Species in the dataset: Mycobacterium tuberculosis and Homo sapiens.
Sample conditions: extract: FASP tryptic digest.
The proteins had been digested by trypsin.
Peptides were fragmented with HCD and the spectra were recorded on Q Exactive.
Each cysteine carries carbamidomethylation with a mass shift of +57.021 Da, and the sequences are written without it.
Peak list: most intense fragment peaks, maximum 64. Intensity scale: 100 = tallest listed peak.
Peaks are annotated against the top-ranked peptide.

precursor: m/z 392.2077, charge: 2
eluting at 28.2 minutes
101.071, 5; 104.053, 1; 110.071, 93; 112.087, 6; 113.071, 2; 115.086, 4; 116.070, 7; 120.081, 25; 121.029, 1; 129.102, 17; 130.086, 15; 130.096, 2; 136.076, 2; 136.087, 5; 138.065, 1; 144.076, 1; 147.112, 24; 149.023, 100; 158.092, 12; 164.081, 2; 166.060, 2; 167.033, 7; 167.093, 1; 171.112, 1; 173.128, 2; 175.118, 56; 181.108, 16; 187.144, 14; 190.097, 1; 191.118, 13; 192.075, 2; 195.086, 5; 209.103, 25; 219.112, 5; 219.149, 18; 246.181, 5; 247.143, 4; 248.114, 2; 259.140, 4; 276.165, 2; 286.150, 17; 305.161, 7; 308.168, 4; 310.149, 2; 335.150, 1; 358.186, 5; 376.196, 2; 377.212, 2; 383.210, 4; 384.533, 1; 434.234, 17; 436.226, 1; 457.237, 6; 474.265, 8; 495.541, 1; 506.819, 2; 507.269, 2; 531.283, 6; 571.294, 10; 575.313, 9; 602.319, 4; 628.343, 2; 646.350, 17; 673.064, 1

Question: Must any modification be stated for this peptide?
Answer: No modification to report.

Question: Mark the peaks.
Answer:
175.118  y1 +R
276.165  y2 +T
377.212  y3 +T
474.265  y4 +P
575.313  y5 +T
646.350  y6 +A
209.103  b2 +HA
310.149  b3 +T
158.092  y1-NH3
259.140  y2-NH3
457.237  y4-NH3
628.343  y6-H2O
181.108  a2
110.071  immonium H
112.087  immonium R-NH3

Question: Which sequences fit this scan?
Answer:
  HATPTTR [0.99]

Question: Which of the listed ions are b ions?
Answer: b2 and b3.